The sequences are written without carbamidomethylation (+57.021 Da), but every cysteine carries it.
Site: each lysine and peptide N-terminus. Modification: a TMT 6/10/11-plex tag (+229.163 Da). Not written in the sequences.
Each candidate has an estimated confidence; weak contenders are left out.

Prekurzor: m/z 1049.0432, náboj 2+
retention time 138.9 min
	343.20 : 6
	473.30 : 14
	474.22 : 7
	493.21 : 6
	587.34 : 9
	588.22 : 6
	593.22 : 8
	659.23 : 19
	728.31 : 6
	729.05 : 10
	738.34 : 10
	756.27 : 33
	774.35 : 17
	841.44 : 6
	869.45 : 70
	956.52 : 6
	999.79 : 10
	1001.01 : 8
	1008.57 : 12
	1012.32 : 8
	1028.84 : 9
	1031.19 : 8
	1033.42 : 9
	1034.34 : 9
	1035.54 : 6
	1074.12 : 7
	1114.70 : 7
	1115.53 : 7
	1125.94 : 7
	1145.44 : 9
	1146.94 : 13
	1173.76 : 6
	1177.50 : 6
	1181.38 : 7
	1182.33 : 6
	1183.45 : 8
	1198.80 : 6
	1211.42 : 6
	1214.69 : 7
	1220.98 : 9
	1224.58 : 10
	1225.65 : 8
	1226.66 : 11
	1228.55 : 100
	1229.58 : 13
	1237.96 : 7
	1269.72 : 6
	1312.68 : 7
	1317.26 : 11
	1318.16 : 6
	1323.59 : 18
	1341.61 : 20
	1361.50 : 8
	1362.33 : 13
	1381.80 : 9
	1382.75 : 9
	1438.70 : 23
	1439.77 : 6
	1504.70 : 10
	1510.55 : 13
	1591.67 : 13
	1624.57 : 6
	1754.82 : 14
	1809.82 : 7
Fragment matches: 659.23: y5, 774.35: y6 +D, 1228.55: y10, 1341.61: y11 +I, 1504.70: y12 +Y, 1591.67: y13 +S, 1754.82: y14 +Y, 343.20: b1 +L, 593.22: b3 +YS, 756.27: b4 +Y, 869.45: b5 +I, 1323.59: b9, 1438.70: b10 +D, 1809.82: b13 +ELE, 493.21: y8-H2O++, 1211.42: y10-NH3, 738.34: b4-H2O, 728.31: a4, 841.44: a5, 1229.58: y10 isotope, 1439.77: b10 isotope
Suggested sequence: LYSYIPQNDDELELR (confident, 99%)
Mods: only the fixed ones | Elemental formula: C91[13C]4H146N21[15N]O31 | Theoretical neutral mass: 2096.0629 Da | Backbone bonds with an ion: 8 of 14 | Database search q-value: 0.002 | From protein: Sorbin and SH3 domain-containing protein 1 (SORBS1, Q9BX66) | Position in protein: 1239-1253 | Protein's organism: Homo sapiens

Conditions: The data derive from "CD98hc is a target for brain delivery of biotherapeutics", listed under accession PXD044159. Sample from Homo sapiens. Digest: trypsin. Setup: Orbitrap Fusion, CID. Fragments were measured at unit resolution, so match them within 0.5 m/z.